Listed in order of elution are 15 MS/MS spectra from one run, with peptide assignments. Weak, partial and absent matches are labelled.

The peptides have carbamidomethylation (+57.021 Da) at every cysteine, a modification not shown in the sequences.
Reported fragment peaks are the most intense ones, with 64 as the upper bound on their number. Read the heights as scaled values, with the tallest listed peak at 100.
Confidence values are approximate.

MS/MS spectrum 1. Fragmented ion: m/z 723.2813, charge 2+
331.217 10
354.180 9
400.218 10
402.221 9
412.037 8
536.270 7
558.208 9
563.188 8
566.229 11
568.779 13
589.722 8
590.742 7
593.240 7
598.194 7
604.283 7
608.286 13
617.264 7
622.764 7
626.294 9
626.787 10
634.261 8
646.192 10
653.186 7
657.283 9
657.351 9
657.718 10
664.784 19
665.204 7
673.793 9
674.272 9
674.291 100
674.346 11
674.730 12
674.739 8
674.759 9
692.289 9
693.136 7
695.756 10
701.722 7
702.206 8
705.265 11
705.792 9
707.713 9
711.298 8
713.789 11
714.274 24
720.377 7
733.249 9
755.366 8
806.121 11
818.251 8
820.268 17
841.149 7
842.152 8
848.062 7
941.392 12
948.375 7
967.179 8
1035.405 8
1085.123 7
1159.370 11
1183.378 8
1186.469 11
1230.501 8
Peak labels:
626.294 y(5)
941.392 y(8) +GEE
593.240 y(10)(2+) +ED
820.268 b(7)
948.375 b(8) +K
1035.405 b(9) +S
400.218 y(4)-H3PO4
608.286 y(5)-H2O
657.351 y(6)-H3PO4
558.208 b(10)-NH3(2+)
674.291 precursor-H3PO4(2+)
714.274 precursor-H2O(2+)
Best match: MEEDGEEKSPS(ph)K
How sure: 75%
Alternative assignments: MEEDGEEKS(ph)PSK, 25%

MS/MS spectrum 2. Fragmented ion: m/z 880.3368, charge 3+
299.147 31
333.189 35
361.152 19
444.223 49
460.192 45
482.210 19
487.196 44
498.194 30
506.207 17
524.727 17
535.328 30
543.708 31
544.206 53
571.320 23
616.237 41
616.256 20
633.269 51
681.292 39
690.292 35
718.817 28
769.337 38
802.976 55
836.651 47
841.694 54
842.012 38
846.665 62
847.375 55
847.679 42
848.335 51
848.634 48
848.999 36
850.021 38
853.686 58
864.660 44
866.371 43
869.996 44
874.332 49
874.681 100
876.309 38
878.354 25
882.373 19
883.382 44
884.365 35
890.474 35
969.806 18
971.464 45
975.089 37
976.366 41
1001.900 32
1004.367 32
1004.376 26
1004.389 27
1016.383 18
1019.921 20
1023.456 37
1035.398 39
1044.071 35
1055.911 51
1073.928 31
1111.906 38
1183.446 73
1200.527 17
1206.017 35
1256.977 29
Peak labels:
498.194 y(4)
543.708 y(9)(2+)
1183.446 y(22)(2+)
836.651 y(24)(3+) +AA
361.152 b(4)
633.269 b(7) +GSQ
690.292 b(8) +G
487.196 b(6)-H2O
616.237 b(7)-NH3
769.337 b(9)-H2O
1016.383 b(11)-H2O
847.679 precursor-H3PO4(3+)
874.332 precursor-H2O(3+)
Best match: MAASGSQGPSCESTSN(deam)GRHS(ph)AS(ph)SPK
How sure: 35%
Alternative assignments: another sequence or form, 65%

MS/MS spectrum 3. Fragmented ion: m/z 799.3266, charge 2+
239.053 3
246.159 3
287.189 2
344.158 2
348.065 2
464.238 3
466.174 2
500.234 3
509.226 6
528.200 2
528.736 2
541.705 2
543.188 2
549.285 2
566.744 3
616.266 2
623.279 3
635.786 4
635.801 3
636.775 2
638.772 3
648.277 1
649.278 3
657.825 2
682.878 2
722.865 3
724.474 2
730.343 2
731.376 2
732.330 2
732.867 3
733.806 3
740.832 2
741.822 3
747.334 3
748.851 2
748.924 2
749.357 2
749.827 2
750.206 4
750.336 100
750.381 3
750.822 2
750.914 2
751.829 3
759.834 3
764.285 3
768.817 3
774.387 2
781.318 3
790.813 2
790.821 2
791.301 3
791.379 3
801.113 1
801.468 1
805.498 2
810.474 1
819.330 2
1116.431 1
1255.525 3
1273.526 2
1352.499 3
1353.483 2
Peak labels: none made
Best match: unidentified

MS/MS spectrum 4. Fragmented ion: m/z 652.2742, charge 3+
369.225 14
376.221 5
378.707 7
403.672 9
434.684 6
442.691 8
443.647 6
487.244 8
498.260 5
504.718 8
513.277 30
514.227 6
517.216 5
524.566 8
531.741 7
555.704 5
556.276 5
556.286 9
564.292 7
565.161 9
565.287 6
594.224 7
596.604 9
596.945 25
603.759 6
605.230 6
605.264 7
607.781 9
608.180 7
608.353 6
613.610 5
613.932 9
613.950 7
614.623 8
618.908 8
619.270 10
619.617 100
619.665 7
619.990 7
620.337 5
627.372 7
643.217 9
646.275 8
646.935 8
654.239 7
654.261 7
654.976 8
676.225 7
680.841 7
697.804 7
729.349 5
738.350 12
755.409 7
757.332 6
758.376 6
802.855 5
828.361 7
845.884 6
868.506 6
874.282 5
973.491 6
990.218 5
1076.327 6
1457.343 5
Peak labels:
376.221 y(4)
513.277 y(5) +H
755.409 y(7) +EI
973.491 y(9) +SM
487.244 y(9)(2+)
845.884 y(15)(2+)
608.353 y(6)-H2O
607.781 y(11)-NH3(2+)
442.691 b(8)-H3PO4(2+)
619.617 precursor-H3PO4(3+)
646.275 precursor-H2O(3+)
Best match: S(ph)PSEDKEESMEIHATGK
How sure: 70%
Alternative assignments: another sequence or form, 30%

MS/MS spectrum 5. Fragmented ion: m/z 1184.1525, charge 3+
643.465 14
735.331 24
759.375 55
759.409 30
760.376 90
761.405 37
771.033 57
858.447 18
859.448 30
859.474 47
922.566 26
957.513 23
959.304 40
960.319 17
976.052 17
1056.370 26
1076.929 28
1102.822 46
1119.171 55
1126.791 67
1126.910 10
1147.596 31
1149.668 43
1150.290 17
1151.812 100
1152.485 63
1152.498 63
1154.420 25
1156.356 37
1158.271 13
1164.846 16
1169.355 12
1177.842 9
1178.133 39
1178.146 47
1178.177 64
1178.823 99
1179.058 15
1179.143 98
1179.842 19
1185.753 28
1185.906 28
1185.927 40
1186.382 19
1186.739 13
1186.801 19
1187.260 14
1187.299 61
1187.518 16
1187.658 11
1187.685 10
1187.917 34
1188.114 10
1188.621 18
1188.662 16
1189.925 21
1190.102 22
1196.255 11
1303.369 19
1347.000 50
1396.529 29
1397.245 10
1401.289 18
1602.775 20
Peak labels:
759.375 y(7)
858.447 y(8) +V
957.513 y(9) +V
1602.775 y(16)
1154.420 b(21)(2+)
1347.000 b(25)(2+)
1396.529 b(26)(2+) +V
959.304 b(8)-H3PO4
1056.370 b(9)-H3PO4
1178.146 precursor-H2O(3+)
Best match: S(ph)S(ph)SQRS(ph)PSPGPNHTSNSSNASNATVVPQNSSAR
How sure: 10%
Alternative assignments: S(ph)S(ph)SQRSPS(ph)PGPNHTSNSSNASNATVVPQNSSAR, 10%; S(ph)SS(ph)QRS(ph)PSPGPNHTSNSSNASNATVVPQNSSAR, 10%; S(ph)SS(ph)QRSPS(ph)PGPNHTSNSSNASNATVVPQNSSAR, 10%; another sequence or form, 60%

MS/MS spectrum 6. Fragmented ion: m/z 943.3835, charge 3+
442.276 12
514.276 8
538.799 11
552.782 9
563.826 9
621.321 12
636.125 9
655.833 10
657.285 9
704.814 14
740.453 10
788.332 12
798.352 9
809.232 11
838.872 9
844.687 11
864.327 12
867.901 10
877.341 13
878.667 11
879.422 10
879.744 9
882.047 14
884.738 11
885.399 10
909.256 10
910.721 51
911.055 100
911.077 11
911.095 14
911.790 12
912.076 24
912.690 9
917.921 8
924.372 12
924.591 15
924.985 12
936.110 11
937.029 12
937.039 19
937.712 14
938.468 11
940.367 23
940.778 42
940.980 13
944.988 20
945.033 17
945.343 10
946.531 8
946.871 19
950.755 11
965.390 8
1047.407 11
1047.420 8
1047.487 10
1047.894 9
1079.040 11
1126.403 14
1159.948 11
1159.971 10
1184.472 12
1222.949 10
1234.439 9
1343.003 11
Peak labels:
621.321 y(12)(2+)
704.814 y(13)(2+) +S(ph)
1222.949 y(22)(2+)
1234.439 b(11)
655.833 y(13)-H3PO4(2+)
910.721 precursor-H3PO4(3+)
937.712 precursor-NH3(3+)
911.055 precursor-H3PO4(3+) isotope
Best match: KAPSAS(ph)DS(ph)DSKADS(ph)DGAKPEPVAMAR
How sure: 5%
Alternative assignments: KAPSAS(ph)DSDS(ph)KADS(ph)DGAKPEPVAMAR, 5%; KAPS(ph)ASDS(ph)DSKADS(ph)DGAKPEPVAMAR, 5%; KAPSASDS(ph)DS(ph)KADS(ph)DGAKPEPVAMAR, 5%; another sequence or form, 80%

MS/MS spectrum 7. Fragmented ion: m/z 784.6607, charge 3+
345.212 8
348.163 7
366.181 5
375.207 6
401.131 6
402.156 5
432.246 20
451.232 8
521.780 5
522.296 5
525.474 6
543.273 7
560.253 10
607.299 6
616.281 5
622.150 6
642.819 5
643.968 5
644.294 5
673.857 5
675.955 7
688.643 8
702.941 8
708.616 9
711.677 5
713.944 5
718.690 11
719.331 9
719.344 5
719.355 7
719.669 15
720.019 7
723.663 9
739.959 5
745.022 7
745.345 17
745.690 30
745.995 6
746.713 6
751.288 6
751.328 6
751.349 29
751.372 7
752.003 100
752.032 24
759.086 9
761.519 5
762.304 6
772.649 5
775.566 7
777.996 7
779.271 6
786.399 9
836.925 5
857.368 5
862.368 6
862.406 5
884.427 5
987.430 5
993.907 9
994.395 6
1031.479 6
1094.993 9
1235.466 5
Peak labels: none made
Best match: none found

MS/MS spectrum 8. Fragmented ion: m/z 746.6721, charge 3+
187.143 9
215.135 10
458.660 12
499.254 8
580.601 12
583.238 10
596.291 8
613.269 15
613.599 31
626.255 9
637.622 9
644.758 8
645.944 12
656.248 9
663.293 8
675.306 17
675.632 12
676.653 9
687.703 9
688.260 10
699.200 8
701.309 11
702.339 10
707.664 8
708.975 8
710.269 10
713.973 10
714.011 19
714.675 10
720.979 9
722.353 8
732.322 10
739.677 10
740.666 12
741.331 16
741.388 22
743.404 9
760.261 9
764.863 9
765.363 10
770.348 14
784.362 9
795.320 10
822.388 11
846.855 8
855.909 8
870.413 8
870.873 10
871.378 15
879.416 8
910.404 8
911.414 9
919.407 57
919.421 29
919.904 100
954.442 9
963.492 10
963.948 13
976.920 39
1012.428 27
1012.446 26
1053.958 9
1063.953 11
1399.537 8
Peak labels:
499.254 y(4)
741.388 y(6) +LE
770.348 y(13)(2+)
870.873 y(16)(2+) +GGS
919.407 y(17)(2+) +P
976.920 y(18)(2+) +D
1012.428 y(19)(2+) +A
708.975 y(20)(3+) +T
764.863 y(14)-H3PO4(2+)
870.413 y(17)-H3PO4(2+)
910.404 y(17)-H2O(2+)
1053.958 y(20)-H2O(2+)
187.143 a(2)
714.011 precursor-H3PO4(3+)
740.666 precursor-H2O(3+)
765.363 y(14)-H3PO4(2+) isotope
871.378 y(16)(2+) isotope
919.904 y(17)(2+) isotope
Best match: LTADPGGSSETSS(ph)QVLENHTK
How sure: 25%
Alternative assignments: LTADPGGSSETS(ph)SQVLENHTK, 25%; LTADPGGSS(ph)ETSSQVLENHTK, 20%; LTADPGGSSET(ph)SSQVLENHTK, 10%; another sequence or form, 20%

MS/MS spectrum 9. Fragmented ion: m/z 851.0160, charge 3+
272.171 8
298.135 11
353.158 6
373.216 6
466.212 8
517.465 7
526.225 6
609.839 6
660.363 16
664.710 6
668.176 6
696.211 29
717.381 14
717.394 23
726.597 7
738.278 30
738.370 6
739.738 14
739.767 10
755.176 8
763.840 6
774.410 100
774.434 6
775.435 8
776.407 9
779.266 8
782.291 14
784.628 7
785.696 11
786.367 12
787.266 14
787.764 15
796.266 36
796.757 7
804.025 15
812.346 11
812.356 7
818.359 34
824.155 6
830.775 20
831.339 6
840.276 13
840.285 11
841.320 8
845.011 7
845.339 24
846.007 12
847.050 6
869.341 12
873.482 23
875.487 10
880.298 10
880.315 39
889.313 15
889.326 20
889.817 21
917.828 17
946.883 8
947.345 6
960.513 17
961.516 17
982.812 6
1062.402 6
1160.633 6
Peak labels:
272.171 y(2) +PR
373.216 y(3) +T
660.363 y(6) +TSV
717.394 y(7) +G
774.410 y(8) +G
873.482 y(9) +V
960.513 y(10) +S
1160.633 y(12) +SL
696.211 b(10)(2+)
739.738 b(11)(2+) +S
796.266 b(12)(2+) +L
889.313 b(14)(2+) +SV
917.828 b(15)(2+) +G
787.266 b(12)-H2O(2+)
787.764 b(12)-NH3(2+)
830.775 b(13)-H2O(2+)
880.315 b(14)-H2O(2+)
818.359 precursor-H3PO4(3+)
845.011 precursor-H2O(3+)
845.339 precursor-NH3(3+)
889.817 b(14)(2+) isotope
961.516 y(10) isotope
Best match: KRTS(ph)S(ph)TCS(ph)NESLSVGGTSVTPR
How sure: 20%
Alternative assignments: KRT(ph)S(ph)STCS(ph)NESLSVGGTSVTPR, 10%; KRT(ph)S(ph)S(ph)TCSNESLSVGGTSVTPR, 10%; KRT(ph)SS(ph)TCS(ph)NESLSVGGTSVTPR, 10%; another sequence or form, 50%

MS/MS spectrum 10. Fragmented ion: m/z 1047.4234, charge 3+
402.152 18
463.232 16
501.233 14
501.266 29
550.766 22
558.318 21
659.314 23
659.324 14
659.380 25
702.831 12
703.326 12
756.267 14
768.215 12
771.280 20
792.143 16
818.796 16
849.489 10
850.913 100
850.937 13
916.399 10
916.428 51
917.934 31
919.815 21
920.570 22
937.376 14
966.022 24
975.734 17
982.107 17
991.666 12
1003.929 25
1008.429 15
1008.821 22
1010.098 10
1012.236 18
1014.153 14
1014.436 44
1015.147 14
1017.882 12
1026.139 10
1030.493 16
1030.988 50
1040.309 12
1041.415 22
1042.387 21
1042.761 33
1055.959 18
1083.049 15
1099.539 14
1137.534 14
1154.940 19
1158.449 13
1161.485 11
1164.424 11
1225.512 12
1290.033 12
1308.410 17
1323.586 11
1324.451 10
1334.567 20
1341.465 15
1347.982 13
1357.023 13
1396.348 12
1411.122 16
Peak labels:
659.314 y(11)(2+)
702.831 y(12)(2+) +S
850.913 y(15)(2+) +PAQ
916.428 y(16)(2+) +M
1030.493 y(18)(2+) +EV
1137.534 y(20)(2+) +DV
1308.410 b(11)
768.215 b(7)-H3PO4
1341.465 b(12)-H3PO4
1324.451 b(23)-NH3(2+)
1014.436 precursor-H3PO4(3+)
1041.415 precursor-NH3(3+)
1030.988 y(18)(2+) isotope
Best match: NTS(ph)S(ph)DNSDVEVMPAQSPREDEESSIQK isolated at M+1
How sure: 15%
Alternative assignments: NTSS(ph)DNS(ph)DVEVMPAQSPREDEESSIQK isolated at M+1, 15%; NTS(ph)SDNS(ph)DVEVMPAQSPREDEESSIQK isolated at M+1, 10%; NT(ph)SS(ph)DNSDVEVMPAQSPREDEESSIQK isolated at M+1, 10%; another sequence or form, 50%

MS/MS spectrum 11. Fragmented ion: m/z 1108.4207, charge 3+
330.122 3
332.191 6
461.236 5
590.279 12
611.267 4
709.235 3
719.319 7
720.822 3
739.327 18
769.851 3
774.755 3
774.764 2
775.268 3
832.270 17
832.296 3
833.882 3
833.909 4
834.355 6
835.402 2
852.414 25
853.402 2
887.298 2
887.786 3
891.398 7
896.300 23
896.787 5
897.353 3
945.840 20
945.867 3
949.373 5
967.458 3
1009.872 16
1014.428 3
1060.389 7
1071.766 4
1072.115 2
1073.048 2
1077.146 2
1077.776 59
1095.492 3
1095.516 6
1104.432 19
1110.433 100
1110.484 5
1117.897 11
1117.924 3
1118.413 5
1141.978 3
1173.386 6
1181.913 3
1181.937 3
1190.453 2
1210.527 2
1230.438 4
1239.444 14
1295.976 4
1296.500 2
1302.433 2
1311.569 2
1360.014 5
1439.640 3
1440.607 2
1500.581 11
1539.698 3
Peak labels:
1239.444 y(21)(2+)
1190.453 y(21)-H3PO4(2+)
1230.438 y(21)-H2O(2+)
Best match: STGVS(ph)FWTQDSDENEQEQQSDTEEGS(ph)NK isolated at M+1
How sure: 10%
Alternative assignments: STGVS(ph)FWTQDSDENEQEQQS(ph)DTEEGSNK isolated at M+1, 5%; S(ph)TGVSFWTQDSDENEQEQQSDTEEGS(ph)NK isolated at M+1, 5%; STGVSFWTQDSDENEQEQQS(ph)DTEEGS(ph)NK isolated at M+1, 5%; another sequence or form, 75%

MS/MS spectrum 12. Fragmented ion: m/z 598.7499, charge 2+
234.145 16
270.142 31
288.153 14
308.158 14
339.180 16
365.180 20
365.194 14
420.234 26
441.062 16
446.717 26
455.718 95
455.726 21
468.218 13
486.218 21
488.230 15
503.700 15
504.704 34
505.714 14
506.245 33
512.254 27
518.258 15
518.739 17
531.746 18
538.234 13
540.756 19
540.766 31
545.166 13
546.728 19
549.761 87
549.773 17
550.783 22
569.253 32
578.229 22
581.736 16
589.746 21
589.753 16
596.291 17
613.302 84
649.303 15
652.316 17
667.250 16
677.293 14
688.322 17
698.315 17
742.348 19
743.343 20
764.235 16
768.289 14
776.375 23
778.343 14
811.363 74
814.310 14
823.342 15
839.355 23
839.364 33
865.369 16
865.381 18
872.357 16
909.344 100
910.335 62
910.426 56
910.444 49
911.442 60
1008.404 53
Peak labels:
234.145 y(2) +SK
365.180 y(3) +M
512.254 y(4) +F
613.302 y(5) +T
742.348 y(6) +E
909.344 y(7) +S(ph)
1008.404 y(8) +V
504.704 y(8)(2+)
288.153 b(3) +STV
811.363 y(7)-H3PO4
910.426 y(8)-H3PO4
455.718 y(8)-H3PO4(2+)
506.245 y(9)-H3PO4(2+)
546.728 y(9)-NH3(2+)
270.142 b(3)-H2O
486.218 b(5)-H3PO4
814.310 b(7)-H2O
865.381 b(8)-H3PO4
549.761 precursor-H3PO4(2+)
589.746 precursor-H2O(2+)
545.166 S(ph)ETF internal
Best match: STVS(ph)ETFMSK
How sure: 99%

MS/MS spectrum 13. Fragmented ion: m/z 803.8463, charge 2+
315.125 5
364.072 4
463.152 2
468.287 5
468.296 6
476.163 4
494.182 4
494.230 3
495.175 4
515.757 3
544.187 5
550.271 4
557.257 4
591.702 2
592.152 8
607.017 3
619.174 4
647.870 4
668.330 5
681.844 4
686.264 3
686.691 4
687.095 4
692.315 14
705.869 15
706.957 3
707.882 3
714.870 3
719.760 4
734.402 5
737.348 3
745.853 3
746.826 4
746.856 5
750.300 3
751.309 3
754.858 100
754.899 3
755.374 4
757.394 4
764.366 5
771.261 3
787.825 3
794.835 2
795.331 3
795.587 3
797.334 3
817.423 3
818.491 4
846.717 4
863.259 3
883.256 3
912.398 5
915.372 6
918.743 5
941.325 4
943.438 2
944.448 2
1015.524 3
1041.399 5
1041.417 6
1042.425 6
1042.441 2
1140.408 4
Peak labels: none made
Best match: unidentified

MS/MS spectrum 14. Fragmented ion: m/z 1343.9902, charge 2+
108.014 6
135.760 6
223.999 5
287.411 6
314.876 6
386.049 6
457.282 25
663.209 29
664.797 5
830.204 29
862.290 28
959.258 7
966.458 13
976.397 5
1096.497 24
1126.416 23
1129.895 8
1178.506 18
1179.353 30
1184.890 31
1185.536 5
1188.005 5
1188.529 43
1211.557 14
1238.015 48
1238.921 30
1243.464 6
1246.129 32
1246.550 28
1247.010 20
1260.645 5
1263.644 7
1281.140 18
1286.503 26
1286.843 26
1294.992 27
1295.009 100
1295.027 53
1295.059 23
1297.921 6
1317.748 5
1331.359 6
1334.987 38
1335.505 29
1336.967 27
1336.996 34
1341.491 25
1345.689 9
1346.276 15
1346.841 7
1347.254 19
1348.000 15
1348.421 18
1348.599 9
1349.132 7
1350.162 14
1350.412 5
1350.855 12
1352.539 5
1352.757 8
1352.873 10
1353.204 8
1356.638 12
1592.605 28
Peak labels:
966.458 y(8)
663.209 b(5)
830.204 b(6) +S(ph)
959.258 b(7) +E
1348.421 b(10) +PYE
457.282 y(4)-H2O
1295.009 precursor-H3PO4(2+)
1334.987 precursor-H2O(2+)
Best match: KLS(ph)S(ph)SS(ph)EPYEEDEFNDDQSIK
How sure: 10%
Alternative assignments: KLSS(ph)S(ph)S(ph)EPYEEDEFNDDQSIK, 10%; KLS(ph)SS(ph)S(ph)EPYEEDEFNDDQSIK, 10%; another sequence or form, 70%

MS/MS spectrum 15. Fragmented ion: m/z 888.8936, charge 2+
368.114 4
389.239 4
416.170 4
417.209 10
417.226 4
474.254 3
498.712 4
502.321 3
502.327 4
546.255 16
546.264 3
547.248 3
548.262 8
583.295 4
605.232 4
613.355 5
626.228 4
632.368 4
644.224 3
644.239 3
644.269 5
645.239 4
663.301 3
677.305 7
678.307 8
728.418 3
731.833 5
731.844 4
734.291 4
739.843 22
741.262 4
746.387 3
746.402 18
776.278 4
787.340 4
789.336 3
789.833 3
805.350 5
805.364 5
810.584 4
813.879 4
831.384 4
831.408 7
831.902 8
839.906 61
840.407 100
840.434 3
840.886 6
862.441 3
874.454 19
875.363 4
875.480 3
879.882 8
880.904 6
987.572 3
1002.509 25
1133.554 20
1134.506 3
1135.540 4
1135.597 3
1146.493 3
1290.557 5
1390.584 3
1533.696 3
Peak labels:
389.239 y(3) +IEK
502.321 y(4) +L
746.387 y(6) +DE
874.454 y(7) +Q
1002.509 y(8) +Q
1133.554 y(9) +M
368.114 b(3) +SLS(ph)
644.239 b(5) +FE
613.355 y(5)-H2O
739.843 y(12)-H3PO4(2+)
417.209 b(4)-H3PO4
546.255 b(5)-H3PO4
626.228 b(5)-H2O
677.305 b(6)-H3PO4
805.350 b(7)-H3PO4
1290.557 b(11)-H3PO4
839.906 precursor-H3PO4(2+)
879.882 precursor-H2O(2+)
840.407 precursor-H3PO4(2+) isotope
Best match: SLS(ph)FEMQQDELIEK
How sure: 90%
Alternative assignments: S(ph)LSFEMQQDELIEK, 10%

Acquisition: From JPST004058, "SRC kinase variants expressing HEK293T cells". Origin (species): Homo sapiens. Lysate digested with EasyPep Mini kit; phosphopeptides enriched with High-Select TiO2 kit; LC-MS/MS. Conditions of this sample: strain: HEK293T; material: cell lysate; extract: TiO2 phosphopeptide enrichment; genotype: GFP only (control). Peptides were produced with trypsin as the protease.